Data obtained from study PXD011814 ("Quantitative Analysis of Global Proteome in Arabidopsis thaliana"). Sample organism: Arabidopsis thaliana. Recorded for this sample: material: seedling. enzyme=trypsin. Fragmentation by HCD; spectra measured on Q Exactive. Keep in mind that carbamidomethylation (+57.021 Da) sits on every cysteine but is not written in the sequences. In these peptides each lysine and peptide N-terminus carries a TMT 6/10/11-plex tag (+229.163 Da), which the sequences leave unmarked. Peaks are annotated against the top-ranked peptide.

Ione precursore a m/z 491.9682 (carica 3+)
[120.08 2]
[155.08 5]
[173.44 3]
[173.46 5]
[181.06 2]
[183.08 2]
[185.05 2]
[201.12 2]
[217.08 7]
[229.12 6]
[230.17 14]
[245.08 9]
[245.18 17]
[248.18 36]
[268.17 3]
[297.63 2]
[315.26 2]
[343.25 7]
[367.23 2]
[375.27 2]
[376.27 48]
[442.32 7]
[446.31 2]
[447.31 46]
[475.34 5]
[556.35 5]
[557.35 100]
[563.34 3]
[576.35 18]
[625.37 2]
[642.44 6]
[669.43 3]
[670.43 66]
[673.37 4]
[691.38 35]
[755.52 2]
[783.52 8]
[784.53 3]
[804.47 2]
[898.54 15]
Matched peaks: y1 +K = 376.27, y2 +A = 447.31, y3 +E = 576.35, y4 +D = 691.38, y5 +L = 804.47, b1 +L = 343.25, b2 +V = 442.32, b3 +D = 557.35, b4 +L = 670.43, b5 +L = 783.52, b6 +D = 898.54, y4-H2O = 673.37, a1 = 315.26, a4 = 642.44, a5 = 755.52, internal-DL-CO = 201.12, internal-DE-CO = 217.08, internal-DL = 229.12, internal-DE = 245.08, tag ion = 230.17
Call: LVDLLDEAK
Probability: 0.99
PTMs: only the fixed ones
Elemental formula: C61[13C]8H118N12[15N]2O20
Theoretical neutral mass: 1472.8856 Da
Mass error: -1.9 ppm
Intensity explained: 80%
Bonds covered: 8 of 8
Precursor neutral mass: 1472.883 Da